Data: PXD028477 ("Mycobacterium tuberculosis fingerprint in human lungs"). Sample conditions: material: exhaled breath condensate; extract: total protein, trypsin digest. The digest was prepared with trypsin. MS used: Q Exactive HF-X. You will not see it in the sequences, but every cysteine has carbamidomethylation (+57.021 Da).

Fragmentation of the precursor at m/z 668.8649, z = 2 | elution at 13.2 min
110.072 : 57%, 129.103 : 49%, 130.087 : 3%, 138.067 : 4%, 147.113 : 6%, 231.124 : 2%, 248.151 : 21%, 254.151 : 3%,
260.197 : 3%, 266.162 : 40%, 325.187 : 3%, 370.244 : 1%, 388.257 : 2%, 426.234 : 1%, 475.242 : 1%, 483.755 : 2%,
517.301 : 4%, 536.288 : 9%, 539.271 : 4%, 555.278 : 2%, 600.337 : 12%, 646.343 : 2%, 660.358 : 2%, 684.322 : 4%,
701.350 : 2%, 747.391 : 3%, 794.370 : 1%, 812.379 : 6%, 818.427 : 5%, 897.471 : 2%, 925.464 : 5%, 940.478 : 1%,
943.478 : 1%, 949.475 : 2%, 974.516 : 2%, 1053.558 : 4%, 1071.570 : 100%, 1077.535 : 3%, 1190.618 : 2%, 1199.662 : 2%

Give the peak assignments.
147.113 [y(1) +K] | 260.197 [y(2) +L] | 388.257 [y(3) +Q] | 517.301 [y(4) +E] | 646.343 [y(5) +E] | 747.391 [y(6) +T] | 818.427 [y(7) +A] | 974.516 [y(8) +K(+27.99)] | 1071.570 [y(9) +P] | 536.288 [y(9)^2] | 1199.662 [y(10) +K] | 600.337 [y(10)^2] | 266.162 [b(2) +HK] | 949.475 [b(8)] | 475.242 [b(8)^2] | 1077.535 [b(9) +Q] | 539.271 [b(9)^2] | 1190.618 [b(10) +L] | 129.103 [y(1)-H2O] | 130.087 [y(1)-NH3] | 370.244 [y(3)-H2O] | 1053.558 [y(9)-H2O] | 248.151 [b(2)-H2O] | 660.358 [prec-NH3^2] | 254.151 [internal PK(+27.99)] | 325.187 [internal PK(+27.99)A] | 426.234 [internal PK(+27.99)AT] | 555.278 [internal PK(+27.99)ATE] | 684.322 [internal PK(+27.99)ATEE] | 110.072 [imm H]

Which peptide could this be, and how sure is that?
HKPK(+27.99)ATEEQLK
Conf.: very likely

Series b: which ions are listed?
b2, b8, b9 and b10.

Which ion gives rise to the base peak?
What appears at m/z 1071.570 is y(9), namely the last 9 residues (PKATEEQLK), charge 1+.